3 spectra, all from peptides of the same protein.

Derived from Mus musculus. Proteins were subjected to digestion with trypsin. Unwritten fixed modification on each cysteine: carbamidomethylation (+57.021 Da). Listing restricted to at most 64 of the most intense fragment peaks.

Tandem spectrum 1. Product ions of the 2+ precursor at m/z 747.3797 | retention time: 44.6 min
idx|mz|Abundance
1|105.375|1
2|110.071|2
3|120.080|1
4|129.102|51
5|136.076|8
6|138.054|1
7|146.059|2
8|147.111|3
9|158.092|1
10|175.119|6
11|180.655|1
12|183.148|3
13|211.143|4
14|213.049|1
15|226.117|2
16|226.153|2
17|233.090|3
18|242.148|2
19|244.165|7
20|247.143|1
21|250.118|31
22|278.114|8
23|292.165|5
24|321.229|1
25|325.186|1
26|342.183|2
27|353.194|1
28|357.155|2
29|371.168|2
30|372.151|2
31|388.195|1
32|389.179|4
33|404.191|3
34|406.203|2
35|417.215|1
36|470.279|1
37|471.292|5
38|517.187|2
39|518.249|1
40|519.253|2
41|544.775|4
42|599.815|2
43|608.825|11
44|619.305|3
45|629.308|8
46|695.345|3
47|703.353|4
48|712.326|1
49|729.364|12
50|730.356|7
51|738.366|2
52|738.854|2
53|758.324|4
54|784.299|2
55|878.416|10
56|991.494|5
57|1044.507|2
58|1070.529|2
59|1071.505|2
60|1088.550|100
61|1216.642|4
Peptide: NYKPIMQTTGNAR - 99%
Peak assignments:
Imm-Y	136.076
y1-17	158.092
y1	175.119
int. PI-28	183.148
int. PI	211.143
int. KP	226.153
a2	250.118
b2	278.114
int. YK	292.165
int. PIM	342.183
b3-18	388.195
b3-17	389.179
b3	406.203
y4	417.215
int. KPIM	470.279
y10^2	544.775
y11-18^2	599.815
y11^2	608.825
y6	619.305
b6-18	729.364
b6-17	730.356
precursor-18^2	738.366
precursor-17^2	738.854
y8	878.416
y9	991.494
y10-18	1070.529
y10-17	1071.505
y10	1088.550
y11	1216.642

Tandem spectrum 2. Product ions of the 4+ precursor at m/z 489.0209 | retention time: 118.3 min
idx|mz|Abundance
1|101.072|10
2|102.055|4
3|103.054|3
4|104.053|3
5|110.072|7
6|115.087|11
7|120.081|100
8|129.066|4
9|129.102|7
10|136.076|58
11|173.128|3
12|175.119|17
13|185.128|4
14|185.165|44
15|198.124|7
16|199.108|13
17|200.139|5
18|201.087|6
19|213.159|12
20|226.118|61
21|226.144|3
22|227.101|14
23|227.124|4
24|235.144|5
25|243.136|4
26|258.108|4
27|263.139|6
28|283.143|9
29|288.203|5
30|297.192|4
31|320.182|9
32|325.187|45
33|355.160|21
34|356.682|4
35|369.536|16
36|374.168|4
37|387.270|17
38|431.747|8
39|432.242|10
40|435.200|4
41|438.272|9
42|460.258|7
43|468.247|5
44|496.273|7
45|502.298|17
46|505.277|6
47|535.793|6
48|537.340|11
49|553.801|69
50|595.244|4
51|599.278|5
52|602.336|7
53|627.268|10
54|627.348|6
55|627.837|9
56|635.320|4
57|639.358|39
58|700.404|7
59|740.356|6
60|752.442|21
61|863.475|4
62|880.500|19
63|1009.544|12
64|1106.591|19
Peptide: LVPQVYFPEQIHDVIR - 99%
Peak assignments:
Imm-Q	101.072
Imm-E	102.055
Imm-H	110.072
Imm-F	120.081
Imm-Y	136.076
y1	175.119
a2	185.165
int. PQ-28	198.124
int. PE-28	199.108
b2	213.159
int. PQ	226.118
int. PE	227.101
int. PQ isotope	227.124
int. VY-28	235.144
int. EQ	258.108
int. VY	263.139
y2	288.203
y5^2	320.182
int. VPQ	325.187
int. PEQ	355.160
y9^3	369.536
int. FPE	374.168
y3	387.270
y7-18^2	431.747
y7-17^2	432.242
b4	438.272
int. PEQI	468.247
y8-18^2	496.273
y4	502.298
y8^2	505.277
b5	537.340
y9^2	553.801
int. PQVYF	635.320
y5	639.358
b6	700.404
y6	752.442
y7-17	863.475
y7	880.500
y8	1009.544
y9	1106.591

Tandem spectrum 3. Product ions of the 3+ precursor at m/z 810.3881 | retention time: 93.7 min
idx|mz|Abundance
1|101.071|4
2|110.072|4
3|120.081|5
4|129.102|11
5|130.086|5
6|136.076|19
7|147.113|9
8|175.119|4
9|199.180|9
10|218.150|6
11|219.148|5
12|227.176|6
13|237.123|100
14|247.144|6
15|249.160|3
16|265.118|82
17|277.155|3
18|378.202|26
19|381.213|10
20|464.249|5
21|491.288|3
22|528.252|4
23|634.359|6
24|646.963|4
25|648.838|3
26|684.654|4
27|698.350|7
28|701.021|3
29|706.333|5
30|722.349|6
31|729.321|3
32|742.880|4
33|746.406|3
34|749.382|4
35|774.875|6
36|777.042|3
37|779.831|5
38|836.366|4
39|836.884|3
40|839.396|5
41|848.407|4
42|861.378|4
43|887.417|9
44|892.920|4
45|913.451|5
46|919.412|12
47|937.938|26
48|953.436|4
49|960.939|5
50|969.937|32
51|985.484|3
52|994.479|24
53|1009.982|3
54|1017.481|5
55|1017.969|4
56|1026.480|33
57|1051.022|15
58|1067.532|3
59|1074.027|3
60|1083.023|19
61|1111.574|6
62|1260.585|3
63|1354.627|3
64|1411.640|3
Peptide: TYILTCEHDVLRDDGIM[+15.9949]YAK - 99%
Peak assignments:
Imm-H	110.072
y1-18	129.102
y1-17	130.086
Imm-Y	136.076
y1	147.113
int. IL-28	199.180
y2	218.150
int. IL	227.176
a2	237.123
int. YI-28	249.160
b2	265.118
int. YI	277.155
b3	378.202
y3	381.213
y4-64	464.249
b4	491.288
y4	528.252
y6-64	634.359
y11^2	648.838
y17^3	684.654
y6	698.350
y18^3	722.349
y13-64^2	742.880
y7-64	749.382
y13^2	774.875
y14^2	839.396
y15-64^2	887.417
y15^2	919.412
y16-64^2	937.938
y16-18^2	960.939
y16^2	969.937
y17-64^2	994.479
y17-18^2	1017.481
y17-17^2	1017.969
y17^2	1026.480
y18-64^2	1051.022
y18-18^2	1074.027
y18^2	1083.023

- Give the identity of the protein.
  Neutral cholesterol ester hydrolase 1 (Nceh1, Q8BLF1).

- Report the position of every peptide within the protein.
  LVPQVYFPEQIHDVIR (149-164), NYKPIMQTTGNAR (299-311), TYILTCEHDVLRDDGIMYAK (340-359).

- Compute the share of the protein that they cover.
  The sequence coverage is 49 of 408 residues, equal to 12%.